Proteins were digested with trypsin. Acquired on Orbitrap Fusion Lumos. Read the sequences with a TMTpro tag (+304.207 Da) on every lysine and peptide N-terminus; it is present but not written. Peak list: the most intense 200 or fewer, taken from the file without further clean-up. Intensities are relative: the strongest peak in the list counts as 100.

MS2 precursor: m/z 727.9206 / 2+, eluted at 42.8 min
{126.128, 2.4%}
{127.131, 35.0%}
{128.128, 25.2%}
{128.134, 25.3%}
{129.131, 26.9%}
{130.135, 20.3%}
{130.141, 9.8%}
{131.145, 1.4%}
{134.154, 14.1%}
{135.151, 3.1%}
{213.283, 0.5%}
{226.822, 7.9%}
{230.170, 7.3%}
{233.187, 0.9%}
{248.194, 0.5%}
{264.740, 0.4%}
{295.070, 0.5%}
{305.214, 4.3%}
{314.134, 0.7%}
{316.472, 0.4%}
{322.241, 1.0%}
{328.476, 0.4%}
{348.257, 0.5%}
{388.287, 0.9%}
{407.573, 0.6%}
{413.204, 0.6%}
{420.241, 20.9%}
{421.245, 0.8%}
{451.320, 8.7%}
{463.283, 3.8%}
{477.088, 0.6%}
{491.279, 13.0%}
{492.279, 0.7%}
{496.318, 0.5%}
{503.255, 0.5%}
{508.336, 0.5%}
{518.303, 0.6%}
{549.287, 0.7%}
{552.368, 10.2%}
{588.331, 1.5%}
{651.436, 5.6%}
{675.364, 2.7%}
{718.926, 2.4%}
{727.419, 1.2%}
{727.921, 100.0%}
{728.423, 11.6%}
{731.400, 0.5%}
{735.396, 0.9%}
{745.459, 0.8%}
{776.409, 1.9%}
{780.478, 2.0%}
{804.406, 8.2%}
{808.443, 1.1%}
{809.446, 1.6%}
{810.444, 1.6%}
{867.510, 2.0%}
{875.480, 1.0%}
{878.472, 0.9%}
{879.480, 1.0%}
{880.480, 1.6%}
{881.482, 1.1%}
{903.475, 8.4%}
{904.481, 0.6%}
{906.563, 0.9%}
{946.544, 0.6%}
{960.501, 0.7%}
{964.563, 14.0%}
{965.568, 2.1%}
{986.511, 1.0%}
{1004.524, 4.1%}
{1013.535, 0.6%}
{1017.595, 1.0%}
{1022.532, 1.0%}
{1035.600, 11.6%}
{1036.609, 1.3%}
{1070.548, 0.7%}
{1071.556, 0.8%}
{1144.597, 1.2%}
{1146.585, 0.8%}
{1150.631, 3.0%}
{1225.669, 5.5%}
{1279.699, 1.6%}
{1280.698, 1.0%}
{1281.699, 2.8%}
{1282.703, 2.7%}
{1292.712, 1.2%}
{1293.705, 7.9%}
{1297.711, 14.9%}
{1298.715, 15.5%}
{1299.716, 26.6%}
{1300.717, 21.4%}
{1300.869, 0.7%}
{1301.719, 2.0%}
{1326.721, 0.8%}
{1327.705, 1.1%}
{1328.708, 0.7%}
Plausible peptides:
1. DAPSEVTK [near certain]
Modifications: only the fixed ones
Monoisotopic mass: 1453.8274 Da
Intensity explained: 72%
Bonds covered: 7 of 7
Precursor neutral mass: 1453.827 Da
Residues the ladder does not order: none
Interpreted peaks:
precursor^2	727.921
reporter ion	127.131
reporter ion	129.131
reporter ion	128.134
reporter ion	128.128
b1	420.241
reporter ion	130.135
reporter ion	134.154
y6	964.563
b2	491.279
y7	1035.600
precursor^2 13C	728.423
y2	552.368
reporter ion	130.141
y1	451.320
b6	903.475
b5	804.406
y3	651.436
tag ion	305.214
b7	1004.524
a2	463.283
reporter ion	135.151
b4	675.364
reporter ion	126.128
y6 13C	965.568
y5	867.510
y4	780.478
a5	776.409
b3	588.331
reporter ion	131.145
y7 13C	1036.609
b7-H2O	986.511
a6	875.480
y7-H2O	1017.595
b1 13C	421.245
int. PSE	314.134
b2 13C	492.279
int. PSEV	413.204
y6-H2O	946.544
b6 13C	904.481
y7^2	518.303